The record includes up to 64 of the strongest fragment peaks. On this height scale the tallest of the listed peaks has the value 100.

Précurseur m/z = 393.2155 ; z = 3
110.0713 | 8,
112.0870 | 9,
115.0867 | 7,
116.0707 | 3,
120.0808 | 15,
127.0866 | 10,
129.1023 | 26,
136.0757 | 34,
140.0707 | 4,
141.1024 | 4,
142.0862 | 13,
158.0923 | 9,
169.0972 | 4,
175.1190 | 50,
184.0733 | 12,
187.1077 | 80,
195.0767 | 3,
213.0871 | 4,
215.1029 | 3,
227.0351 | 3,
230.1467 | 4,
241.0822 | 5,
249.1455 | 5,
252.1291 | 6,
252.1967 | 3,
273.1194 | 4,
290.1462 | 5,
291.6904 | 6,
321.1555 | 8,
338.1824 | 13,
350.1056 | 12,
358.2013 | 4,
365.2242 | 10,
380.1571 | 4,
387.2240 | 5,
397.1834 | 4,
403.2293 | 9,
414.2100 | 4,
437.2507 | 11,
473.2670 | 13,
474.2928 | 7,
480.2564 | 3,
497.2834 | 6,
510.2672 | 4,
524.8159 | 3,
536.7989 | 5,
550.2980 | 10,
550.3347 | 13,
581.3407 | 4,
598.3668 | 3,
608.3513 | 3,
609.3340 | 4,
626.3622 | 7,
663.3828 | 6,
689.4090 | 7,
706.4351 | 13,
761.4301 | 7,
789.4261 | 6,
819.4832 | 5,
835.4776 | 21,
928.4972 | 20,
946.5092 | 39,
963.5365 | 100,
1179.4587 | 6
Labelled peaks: 175.1190 y1+ +R; 338.1824 y2+ +Y; 437.2507 y3+ +V; 550.3347 y4+ +L; 706.4351 y5+ +R; 835.4776 y6+ +E; 963.5365 y7+ +Q; 215.1029 b2+ +DV; 158.0923 y1-NH3+; 321.1555 y2-NH3+; 689.4090 y5-NH3+; 946.5092 y7-NH3+; 473.2670 y7-H2O++; 187.1077 a2+; 414.2100 internal QER; 112.0870 immonium R-NH3; 136.0757 immonium Y
Peptide: DVQERLVYR - 0.99
Modified residues: none | Chemical formula: C51H84N16O16 | Calculated monoisotopic mass: 1176.6251 Da | Precursor error: -0.4 ppm | Observed mass: 1176.625 Da

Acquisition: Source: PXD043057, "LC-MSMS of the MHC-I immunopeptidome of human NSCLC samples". The sample derives from Homo sapiens. Measurement was carried out with no protease digestion. MS instrument: orbitrap.